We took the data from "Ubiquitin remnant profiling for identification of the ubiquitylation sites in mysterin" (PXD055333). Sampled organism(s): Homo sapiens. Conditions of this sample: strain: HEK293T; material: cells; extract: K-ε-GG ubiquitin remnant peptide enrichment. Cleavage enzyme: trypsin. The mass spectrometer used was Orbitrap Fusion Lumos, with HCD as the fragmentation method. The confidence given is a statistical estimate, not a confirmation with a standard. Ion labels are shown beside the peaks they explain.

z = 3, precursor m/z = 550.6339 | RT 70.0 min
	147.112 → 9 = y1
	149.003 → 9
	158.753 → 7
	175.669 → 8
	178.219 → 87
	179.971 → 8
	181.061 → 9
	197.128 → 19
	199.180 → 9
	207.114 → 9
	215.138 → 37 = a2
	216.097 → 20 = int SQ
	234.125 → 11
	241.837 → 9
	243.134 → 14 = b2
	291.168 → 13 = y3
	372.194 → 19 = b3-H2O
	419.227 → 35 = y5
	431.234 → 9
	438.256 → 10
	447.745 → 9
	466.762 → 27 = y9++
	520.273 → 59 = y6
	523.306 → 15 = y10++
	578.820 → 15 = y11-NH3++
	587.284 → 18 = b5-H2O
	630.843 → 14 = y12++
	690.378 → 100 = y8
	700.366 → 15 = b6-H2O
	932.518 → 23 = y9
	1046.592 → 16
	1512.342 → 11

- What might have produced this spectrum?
  ELFSQIK[GG]GLTGASGK
Estimated probability: 0.99

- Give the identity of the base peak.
  Ion y8 is the peak at m/z 690.378: the last 8 residues (GLTGASGK), charge 1+.

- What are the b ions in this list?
  b2.

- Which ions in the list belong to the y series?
  y1, y3, y5, y6, y8, y9, y10 and y12.